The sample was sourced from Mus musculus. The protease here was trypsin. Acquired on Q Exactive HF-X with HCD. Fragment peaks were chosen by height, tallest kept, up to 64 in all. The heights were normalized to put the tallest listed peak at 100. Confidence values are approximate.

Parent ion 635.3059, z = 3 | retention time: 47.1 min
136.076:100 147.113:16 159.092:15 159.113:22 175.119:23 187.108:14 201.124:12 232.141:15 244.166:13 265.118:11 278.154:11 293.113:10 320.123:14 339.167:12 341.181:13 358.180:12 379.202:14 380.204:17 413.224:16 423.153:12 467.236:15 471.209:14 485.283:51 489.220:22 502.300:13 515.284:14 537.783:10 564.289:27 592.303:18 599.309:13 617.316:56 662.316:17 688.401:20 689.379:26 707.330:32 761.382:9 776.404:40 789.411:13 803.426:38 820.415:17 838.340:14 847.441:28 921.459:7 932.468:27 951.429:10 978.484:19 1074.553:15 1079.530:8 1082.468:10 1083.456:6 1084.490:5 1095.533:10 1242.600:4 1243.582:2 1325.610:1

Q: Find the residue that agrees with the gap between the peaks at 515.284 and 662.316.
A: The spacing of 147.032 matches methionine (M) with oxidation, whose residue mass is 147.035.

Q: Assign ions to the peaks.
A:
| m/z | ion |
|---|---|
| 147.113 | y1 +K |
| 592.303 | y4 +CWR |
| 707.330 | y5 +D |
| 820.415 | y6 +L |
| 921.459 | y7 +T |
| 978.484 | y8 +G |
| 1079.530 | y9 +T |
| 1242.600 | y10 +Y |
| 515.284 | b5 |
| 662.316 | b6 +M(ox) |
| 1084.490 | b10 |
| 761.382 | b7-CH4SO |
| 136.076 | imm. Y |
| 159.092 | imm. W |

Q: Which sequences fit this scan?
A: KGTDIM(ox)YTGTLDCWRK, 0.99